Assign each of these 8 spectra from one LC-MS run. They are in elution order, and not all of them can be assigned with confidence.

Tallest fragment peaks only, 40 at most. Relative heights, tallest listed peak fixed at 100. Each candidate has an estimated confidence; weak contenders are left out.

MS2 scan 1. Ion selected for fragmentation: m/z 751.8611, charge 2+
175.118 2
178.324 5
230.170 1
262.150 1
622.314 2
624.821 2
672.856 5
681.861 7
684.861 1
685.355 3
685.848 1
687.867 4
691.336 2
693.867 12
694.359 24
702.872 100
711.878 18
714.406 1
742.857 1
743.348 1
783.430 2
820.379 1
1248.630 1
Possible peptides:
- [+229.1629]-AQRES[+79.9663]SSSVSR (prob. 0.90)
Modifications: a TMT 6/10/11-plex tag on the N-terminus and phosphorylation on S5 | Precursor error: -0.8 ppm
Annotation:
175.118: y1
230.170: intact tag
262.150: y2
622.314: y6
691.336: y7-H3PO4
702.872: precursor-H3PO4^2+
714.406: b4
742.857: precursor-H2O^2+
743.348: precursor-NH3^2+
783.430: b5-H3PO4
820.379: y8-H3PO4

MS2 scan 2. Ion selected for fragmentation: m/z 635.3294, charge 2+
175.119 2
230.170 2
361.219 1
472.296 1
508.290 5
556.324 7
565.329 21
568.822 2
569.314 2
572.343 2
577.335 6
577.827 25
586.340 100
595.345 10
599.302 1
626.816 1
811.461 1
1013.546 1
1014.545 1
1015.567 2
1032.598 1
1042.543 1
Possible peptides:
- [+229.1629]-IERNS[+79.9663]VSR (prob. 0.90)
Modifications: a TMT 6/10/11-plex tag on the N-terminus and phosphorylation on S5 | Precursor error: +0.1 ppm
Annotation:
175.119: y1
230.170: intact tag
361.219: y3
472.296: b2
586.340: precursor-H3PO4^2+
626.816: precursor-NH3^2+
811.461: b5-H3PO4

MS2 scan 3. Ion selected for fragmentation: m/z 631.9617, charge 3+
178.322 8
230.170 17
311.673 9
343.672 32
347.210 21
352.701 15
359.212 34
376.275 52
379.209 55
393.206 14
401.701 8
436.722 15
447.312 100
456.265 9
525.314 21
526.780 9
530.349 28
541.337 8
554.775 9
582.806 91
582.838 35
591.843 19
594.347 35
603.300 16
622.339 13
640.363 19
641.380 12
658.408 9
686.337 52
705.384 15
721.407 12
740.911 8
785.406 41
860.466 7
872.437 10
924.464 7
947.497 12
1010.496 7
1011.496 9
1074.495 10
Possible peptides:
- [+229.1629]-EPM[+15.9949]T[+79.9663]VSSDQM[+15.9949]AK[+229.1629] (prob. 0.99)
Modifications: a TMT 6/10/11-plex tag on the N-terminus, oxidation on M3, phosphorylation on T4, oxidation on M10 and a TMT 6/10/11-plex tag on K12 | Precursor error: -1.8 ppm
Annotation:
230.170: intact tag
359.212: b1
376.275: y1
447.312: y2
456.265: b2
530.349: y3-CH4SO
594.347: y3
603.300: b3
658.408: y4-CH4SO
686.337: b4-H3PO4
705.384: y4-NH3
785.406: b5-H3PO4
860.466: y6-CH4SO
872.437: b6-H3PO4
924.464: y6
947.497: y7-CH4SO
1011.496: y7
1074.495: b8-H3PO4

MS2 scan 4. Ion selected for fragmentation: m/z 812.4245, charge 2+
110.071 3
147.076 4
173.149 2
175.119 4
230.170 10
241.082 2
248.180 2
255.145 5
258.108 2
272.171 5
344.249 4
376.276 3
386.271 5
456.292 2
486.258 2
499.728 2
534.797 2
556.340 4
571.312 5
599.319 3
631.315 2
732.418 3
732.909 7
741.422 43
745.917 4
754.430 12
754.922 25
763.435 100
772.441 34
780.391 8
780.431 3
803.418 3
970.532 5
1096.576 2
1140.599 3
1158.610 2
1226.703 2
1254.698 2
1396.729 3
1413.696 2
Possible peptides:
- [+229.1629]-RTS[+79.9663]SEQAVALPR (prob. 0.75)
- [+229.1629]-RT[+79.9663]SSEQAVALPR (prob. 0.25)
The fragments leave the site open.
Annotation for the leading candidate:
175.119: y1
230.170: intact tag
255.145: y2-NH3
258.108: internal EQ
272.171: y2
386.271: b1
456.292: y4
486.258: b7-H3PO4^2+
499.728: b6^2+
556.340: b3-H3PO4
571.312: b9-H3PO4^2+
763.435: precursor-H3PO4^2+
803.418: precursor-H2O^2+
970.532: y9
1140.599: y11-H3PO4
1254.698: b10-H3PO4

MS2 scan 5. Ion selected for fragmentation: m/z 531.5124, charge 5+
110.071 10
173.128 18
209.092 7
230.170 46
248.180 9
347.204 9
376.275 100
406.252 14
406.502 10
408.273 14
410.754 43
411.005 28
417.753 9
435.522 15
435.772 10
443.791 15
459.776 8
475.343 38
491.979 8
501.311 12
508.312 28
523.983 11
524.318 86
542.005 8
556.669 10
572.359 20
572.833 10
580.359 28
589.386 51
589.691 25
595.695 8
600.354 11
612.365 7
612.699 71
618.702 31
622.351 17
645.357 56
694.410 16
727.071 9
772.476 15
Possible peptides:
- [+229.1629]-EVK[+229.1629]AEEK[+229.1629]S[+79.9663]PVSINVK[+229.1629] (prob. 0.75)
- [+229.1629]-EVK[+229.1629]AEEK[+229.1629]SPVS[+79.9663]INVK[+229.1629] (prob. 0.25)
The fragments leave the site open.
Annotation for the leading candidate:
230.170: intact tag
376.275: y1
408.273: b3^2+
443.791: b4^2+
475.343: y2
501.311: b7^3+
508.312: b5^2+
572.359: y3-NH3
572.833: b6^2+
589.386: y3
622.351: b10^3+
727.071: b13^3+
772.476: y5-NH3

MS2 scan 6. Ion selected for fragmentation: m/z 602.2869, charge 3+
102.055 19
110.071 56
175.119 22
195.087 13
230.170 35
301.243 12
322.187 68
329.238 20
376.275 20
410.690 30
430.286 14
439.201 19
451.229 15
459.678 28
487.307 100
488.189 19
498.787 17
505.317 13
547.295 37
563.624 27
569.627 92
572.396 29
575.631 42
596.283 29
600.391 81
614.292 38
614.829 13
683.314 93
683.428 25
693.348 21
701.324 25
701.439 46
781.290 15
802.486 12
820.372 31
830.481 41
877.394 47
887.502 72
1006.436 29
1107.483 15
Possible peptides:
- [+229.1629]-VTGLTEGHS[+79.9663]YEFR (prob. 0.99)
Modifications: a TMT 6/10/11-plex tag on the N-terminus and phosphorylation on S9 | Precursor error: -0.4 ppm
Annotation:
102.055: imm. E
110.071: imm. H
175.119: y1
195.087: internal GH
230.170: intact tag
301.243: a1
322.187: y2
329.238: b1
410.690: y6-H3PO4^2+
430.286: b2
439.201: y7-H3PO4^2+
451.229: y3
459.678: y6^2+
487.307: b3
488.189: y7^2+
547.295: b9-H3PO4^2+
569.627: precursor-H3PO4^3+
572.396: a4
596.283: b9^2+
600.391: b4
614.292: y4
683.314: y5-H3PO4
683.428: b5-H2O
693.348: b11-H3PO4^2+
701.439: b5
781.290: y5
802.486: a6
820.372: y6-H3PO4
830.481: b6
877.394: y7-H3PO4
887.502: b7
1006.436: y8-H3PO4
1107.483: y9-H3PO4

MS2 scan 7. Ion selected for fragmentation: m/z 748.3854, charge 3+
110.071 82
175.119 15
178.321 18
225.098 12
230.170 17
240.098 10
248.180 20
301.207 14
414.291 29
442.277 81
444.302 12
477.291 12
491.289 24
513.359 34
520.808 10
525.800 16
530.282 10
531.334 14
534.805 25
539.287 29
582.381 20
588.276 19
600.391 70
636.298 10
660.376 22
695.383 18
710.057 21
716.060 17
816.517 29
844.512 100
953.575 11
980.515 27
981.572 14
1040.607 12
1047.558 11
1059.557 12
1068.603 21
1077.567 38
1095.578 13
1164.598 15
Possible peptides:
- [+229.1629]-AIVSPFHSPPSTPSS[+79.9663]PGIR (prob. 0.85)
- [+229.1629]-AIVSPFHSPPSTPS[+79.9663]SPGIR (prob. 0.10)
The fragments leave the site open.
Modifications: a TMT 6/10/11-plex tag on the N-terminus and phosphorylation on S15 | Precursor error: -0.3 ppm
Annotation for the leading candidate:
110.071: imm. H
175.119: y1
225.098: internal HS
230.170: intact tag
301.207: b1
414.291: b2
442.277: y4
491.289: b7^2+
513.359: b3
525.800: b8-H2O^2+
534.805: b8^2+
539.287: y11-H3PO4^2+
582.381: b4-H2O
588.276: y11^2+
600.391: b4
695.383: y7-H3PO4
816.517: a6
844.512: b6
953.575: a7
980.515: y10-H3PO4
981.572: b7
1040.607: a8
1068.603: b8
1077.567: y11-H3PO4
1164.598: y12-H3PO4

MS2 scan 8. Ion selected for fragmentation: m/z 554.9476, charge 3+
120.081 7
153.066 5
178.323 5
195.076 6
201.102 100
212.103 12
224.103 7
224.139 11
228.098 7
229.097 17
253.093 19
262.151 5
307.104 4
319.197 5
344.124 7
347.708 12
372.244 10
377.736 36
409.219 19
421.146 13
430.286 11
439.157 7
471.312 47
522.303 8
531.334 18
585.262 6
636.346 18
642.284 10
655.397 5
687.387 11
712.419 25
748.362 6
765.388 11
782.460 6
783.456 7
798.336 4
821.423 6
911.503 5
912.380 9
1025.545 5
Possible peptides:
- [+229.1629]-SLTS[+79.9663]SLENIFSR (prob. 0.55)
- [+229.1629]-SLTSS[+79.9663]LENIFSR (prob. 0.45)
The fragments leave the site open.
Annotation for the leading candidate:
120.081: imm. F
262.151: y2
409.219: y3
430.286: b2
522.303: y4
531.334: b3
636.346: y5
687.387: b5-H3PO4
748.362: y6-NH3
765.388: y6

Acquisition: Source species: Mus musculus. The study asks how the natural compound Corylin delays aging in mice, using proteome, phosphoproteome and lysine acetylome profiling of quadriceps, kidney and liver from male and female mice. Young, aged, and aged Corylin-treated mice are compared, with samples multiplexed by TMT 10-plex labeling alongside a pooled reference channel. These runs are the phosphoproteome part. Sample conditions: strain: C57BL/6J; material: quadriceps muscle; extract: TiO2 phosphopeptide enrichment (acetyl-lysine flow-through); sex: female; mixed groups: young, aged, aged + Corylin, pooled reference. The enzyme used for digestion was trypsin. For these measurements the instrument was Orbitrap Fusion Lumos.